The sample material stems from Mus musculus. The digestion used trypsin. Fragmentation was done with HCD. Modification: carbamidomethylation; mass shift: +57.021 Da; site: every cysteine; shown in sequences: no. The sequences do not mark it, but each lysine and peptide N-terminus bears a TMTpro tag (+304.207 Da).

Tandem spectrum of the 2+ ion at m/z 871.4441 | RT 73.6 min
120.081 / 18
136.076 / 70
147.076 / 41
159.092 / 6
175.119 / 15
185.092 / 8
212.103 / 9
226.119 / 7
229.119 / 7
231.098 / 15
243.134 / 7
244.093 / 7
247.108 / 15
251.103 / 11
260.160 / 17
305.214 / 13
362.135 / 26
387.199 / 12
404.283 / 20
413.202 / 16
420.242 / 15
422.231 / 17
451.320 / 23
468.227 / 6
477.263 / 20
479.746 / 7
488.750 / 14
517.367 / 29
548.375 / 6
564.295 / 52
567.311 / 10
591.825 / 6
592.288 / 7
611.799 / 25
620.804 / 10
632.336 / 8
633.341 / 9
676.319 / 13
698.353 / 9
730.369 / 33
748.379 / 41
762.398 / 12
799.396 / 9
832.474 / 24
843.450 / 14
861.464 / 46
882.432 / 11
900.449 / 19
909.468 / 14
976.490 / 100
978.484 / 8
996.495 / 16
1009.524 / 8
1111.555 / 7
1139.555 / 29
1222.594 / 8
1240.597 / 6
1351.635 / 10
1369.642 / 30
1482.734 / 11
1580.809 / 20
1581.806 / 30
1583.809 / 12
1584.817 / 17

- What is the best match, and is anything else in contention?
  GDSPSIDYTELLQ [near certain]

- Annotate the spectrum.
  147.076  y1
260.160  y2
477.263  b2
564.295  b3
748.379  b5
861.464  b6
976.490  b7
1139.555  b8
1240.597  b9
1369.642  b10
1482.734  b11
243.134  y2-NH3
730.369  b5-H2O
843.450  b6-H2O
1222.594  b9-H2O
1351.635  b10-H2O
1111.555  a8
185.092  SP internal
229.119  ID internal
231.098  TE internal
413.202  PSID internal
136.076  imm(Y)
305.214  tag ion

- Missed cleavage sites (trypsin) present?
  No missed cleavages.

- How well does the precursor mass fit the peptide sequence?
  The error is -0.3 ppm, given a calculated m/z of 871.4444.